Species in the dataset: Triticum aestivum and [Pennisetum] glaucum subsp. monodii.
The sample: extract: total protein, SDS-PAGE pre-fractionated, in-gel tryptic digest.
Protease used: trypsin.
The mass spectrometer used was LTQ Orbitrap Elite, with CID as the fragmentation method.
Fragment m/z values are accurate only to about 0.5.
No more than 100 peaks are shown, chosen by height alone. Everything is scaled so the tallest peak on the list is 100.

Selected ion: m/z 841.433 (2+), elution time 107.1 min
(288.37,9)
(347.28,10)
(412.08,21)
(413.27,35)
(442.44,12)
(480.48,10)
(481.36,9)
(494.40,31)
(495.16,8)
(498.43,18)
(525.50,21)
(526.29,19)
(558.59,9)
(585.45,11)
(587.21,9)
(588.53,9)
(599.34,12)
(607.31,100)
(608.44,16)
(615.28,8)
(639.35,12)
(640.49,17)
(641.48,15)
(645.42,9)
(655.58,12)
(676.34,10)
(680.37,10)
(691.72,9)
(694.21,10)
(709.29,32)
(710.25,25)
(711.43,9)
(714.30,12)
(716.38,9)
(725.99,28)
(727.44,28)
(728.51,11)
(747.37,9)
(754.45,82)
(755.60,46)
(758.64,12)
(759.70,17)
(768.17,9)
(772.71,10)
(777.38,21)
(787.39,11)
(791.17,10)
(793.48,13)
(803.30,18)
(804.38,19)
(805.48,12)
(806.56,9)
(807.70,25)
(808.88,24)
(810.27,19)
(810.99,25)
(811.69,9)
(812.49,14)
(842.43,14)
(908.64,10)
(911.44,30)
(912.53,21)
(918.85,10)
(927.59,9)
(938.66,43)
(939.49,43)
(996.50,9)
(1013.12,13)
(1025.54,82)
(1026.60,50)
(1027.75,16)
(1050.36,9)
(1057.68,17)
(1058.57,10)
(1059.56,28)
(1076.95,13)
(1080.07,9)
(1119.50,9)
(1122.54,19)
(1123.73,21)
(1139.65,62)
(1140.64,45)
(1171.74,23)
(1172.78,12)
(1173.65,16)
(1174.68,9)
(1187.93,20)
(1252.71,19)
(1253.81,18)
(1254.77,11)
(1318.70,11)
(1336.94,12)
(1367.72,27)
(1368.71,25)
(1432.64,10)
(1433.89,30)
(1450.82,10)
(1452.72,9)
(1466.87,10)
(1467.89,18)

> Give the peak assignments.
347.28 y3 +DGR, 494.40 y4 +F, 607.31 y5 +L, 754.45 y6 +F, 938.66 y8 +IA, 1025.54 y9 +S, 1139.65 y10 +N, 1252.71 y11 +L, 1367.72 y12 +D, 1466.87 y13 +V, 1450.82 b13, 639.35 b6-H2O, 640.49 b6-NH3, 727.44 b7-NH3, 911.44 b9-NH3, 1057.68 b10-H2O, 1171.74 b11-NH3, 1318.70 b12-NH3, 413.27 y7++ or b4-NH3, 608.44 y5 isotope, 728.51 b7-NH3 isotope, 755.60 y6 isotope, 912.53 b9-NH3 isotope, 1026.60 y9 isotope, 1140.64 y10 isotope, 1172.78 b11-NH3 isotope, 1253.81 y11 isotope, 1368.71 y12 isotope

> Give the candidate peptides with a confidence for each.
1) QSVDLNSIAFLFDGR, probability 0.99

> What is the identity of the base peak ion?
The identity of the m/z 607.31 peak is y5: the last 5 residues (LFDGR), charge 1+.

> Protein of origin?
Small ubiquitin-related modifier (LOC123071975, A0A9R1FPK4, Triticum aestivum), residues 54 to 68; it is shared, with other genes numbering 2.